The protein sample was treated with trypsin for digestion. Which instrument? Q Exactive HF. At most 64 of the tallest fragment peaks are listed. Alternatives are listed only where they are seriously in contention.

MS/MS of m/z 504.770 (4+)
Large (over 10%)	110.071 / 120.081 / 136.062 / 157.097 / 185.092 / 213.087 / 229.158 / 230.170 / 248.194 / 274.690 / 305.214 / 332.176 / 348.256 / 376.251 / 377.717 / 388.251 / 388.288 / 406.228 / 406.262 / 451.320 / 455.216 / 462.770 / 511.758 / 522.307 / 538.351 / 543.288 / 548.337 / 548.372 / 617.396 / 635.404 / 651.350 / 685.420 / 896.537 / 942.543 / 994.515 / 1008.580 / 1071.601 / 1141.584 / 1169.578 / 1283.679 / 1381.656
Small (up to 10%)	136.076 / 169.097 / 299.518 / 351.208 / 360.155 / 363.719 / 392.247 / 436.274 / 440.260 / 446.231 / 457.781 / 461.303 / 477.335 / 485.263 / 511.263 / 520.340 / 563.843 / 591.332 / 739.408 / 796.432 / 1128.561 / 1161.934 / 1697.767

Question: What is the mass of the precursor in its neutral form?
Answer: 2015.051 Da, i.e. (m/z − 1.00728) × 4.

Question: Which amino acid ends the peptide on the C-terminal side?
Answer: Residue: lysine (K).

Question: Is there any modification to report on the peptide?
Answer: Yep: a TMTpro tag on the N-terminus, phosphorylation on S3 and a TMTpro tag on K12.

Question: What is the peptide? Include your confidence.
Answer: (tmtpro)-SRS(ph)HGIFPDPSK(tmtpro)
Est. probability: 99%

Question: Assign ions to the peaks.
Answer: y1 +K(tmtpro) 451.320, y2 +S 538.351, y3 +P 635.404, b1 +(tmtpro)-S 392.247, b5(2+) 455.216, b6(2+) +I 511.758, b7 +F 1169.578, b9 +PD 1381.656, y2-H2O 520.340, y3-H2O 617.396, b4-H3PO4(2+) 377.717, b5-H3PO4(2+) 406.228, b6-H3PO4(2+) 462.770, b7-H3PO4 1071.601, b9-H3PO4 1283.679, a7 1141.584, internal PS-CO 157.097, internal PS 185.092, internal PD 213.087, internal FPD 360.155, immonium H 110.071, immonium F 120.081, intact tag 305.214

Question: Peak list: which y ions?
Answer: y1, y2 and y3.

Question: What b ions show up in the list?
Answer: b1, b5, b6, b7 and b9.

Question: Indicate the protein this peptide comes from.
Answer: Protein piccolo (Pclo, Q9JKS6), residues 4799 to 4810.